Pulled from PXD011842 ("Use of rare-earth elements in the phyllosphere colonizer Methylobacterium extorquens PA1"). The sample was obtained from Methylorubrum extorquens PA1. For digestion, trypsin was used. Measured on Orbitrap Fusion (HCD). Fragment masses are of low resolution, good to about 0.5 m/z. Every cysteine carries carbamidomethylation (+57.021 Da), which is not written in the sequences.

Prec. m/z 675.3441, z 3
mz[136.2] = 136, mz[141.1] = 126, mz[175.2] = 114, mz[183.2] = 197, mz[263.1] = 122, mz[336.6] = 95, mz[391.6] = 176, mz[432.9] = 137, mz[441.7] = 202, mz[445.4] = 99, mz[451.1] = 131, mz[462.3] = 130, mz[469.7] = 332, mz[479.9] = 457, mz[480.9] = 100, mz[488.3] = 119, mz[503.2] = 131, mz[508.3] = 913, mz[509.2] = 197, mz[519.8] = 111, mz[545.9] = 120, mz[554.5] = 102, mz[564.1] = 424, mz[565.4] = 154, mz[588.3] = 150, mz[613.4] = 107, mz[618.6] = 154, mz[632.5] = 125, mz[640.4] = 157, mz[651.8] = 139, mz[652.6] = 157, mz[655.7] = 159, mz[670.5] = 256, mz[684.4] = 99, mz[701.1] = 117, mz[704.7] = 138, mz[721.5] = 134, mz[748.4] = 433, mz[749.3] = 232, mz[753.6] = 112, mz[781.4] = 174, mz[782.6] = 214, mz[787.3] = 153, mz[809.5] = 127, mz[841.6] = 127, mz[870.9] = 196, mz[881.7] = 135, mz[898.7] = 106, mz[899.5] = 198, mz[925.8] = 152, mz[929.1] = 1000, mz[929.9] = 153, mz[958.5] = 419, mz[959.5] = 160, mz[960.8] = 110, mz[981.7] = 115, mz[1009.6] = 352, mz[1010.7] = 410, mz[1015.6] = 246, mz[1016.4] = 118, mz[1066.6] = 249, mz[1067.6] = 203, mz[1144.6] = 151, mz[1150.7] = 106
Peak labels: 136.2 = immonium Y, 141.1 = a2, 175.2 = y1, 469.7 = y11(3+), 479.9 = y7(2+), 508.3 = y8(2+), 588.3 = y4, 748.4 = y5, 749.3 = y5+i, 753.6 = y12(2+), 925.8 = b16(2+), 958.5 = y7, 959.5 = y7+i, 1009.6 = b9, 1015.6 = y8, 1016.4 = y8+i, 1066.6 = b10, 1067.6 = b10+i, 1144.6 = y9
Plausible peptides:
- APPRPVYVEGPICHFER (confidence 99%)
Modifications: only the fixed ones
Formula: C92H138N26O24S
Mass error: +0.3 ppm
Cleavages seen: 8 of 16
Organism: Methylorubrum extorquens
Measured neutral mass: 2023.010 Da